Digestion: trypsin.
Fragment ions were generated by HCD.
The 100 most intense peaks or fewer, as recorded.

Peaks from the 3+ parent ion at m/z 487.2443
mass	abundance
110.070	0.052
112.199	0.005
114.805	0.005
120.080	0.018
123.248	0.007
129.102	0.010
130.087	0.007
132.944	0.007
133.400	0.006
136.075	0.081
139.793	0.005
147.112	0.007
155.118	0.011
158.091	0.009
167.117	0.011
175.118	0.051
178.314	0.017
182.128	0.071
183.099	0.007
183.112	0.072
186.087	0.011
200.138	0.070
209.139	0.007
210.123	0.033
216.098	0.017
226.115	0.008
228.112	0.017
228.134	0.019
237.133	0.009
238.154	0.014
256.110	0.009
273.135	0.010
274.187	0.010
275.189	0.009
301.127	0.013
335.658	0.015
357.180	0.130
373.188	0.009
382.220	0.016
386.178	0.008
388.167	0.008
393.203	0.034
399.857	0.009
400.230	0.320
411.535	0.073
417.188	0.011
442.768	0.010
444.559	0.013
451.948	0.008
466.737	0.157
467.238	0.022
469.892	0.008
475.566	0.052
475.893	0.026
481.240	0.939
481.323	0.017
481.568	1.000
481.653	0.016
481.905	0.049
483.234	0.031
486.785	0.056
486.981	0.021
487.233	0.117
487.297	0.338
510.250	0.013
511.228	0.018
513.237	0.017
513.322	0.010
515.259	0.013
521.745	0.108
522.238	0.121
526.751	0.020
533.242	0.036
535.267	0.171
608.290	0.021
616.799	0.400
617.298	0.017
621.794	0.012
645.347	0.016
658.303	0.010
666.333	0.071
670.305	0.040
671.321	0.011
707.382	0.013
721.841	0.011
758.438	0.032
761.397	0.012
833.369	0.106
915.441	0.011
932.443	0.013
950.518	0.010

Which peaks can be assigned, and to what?
175.118 → y1
400.230 → y3
515.259 → y4
393.203 → y6^2
466.737 → y7^2
535.267 → y8^2
357.180 → y8^3
616.799 → y9^2
411.535 → y9^3
666.333 → y10^2
444.559 → y10^3
228.134 → b2
158.091 → y1-17
382.220 → y3-18
915.441 → y7-17
526.751 → y8-17^2
608.290 → y9-17^2
210.123 → b2-18
373.188 → b3-18
510.250 → b4-18
511.228 → b4-17
658.303 → b5-17
386.178 → b6-18^2
521.745 → b8-18^2
522.238 → b8-17^2
200.138 → a2
481.240 → parent-18^3
481.568 → parent-17^3
273.135 → internal YH-28
301.127 → internal YH
533.242 → internal FNRD
110.070 → immonium H
120.080 → immonium F
136.075 → immonium Y
467.238 → y7^2 isotope
481.905 → parent-17^3 isotope
617.298 → y9^2 isotope

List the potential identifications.
QVYHFNRDPQR
Chance of being right: 0.99
Next best: none in contention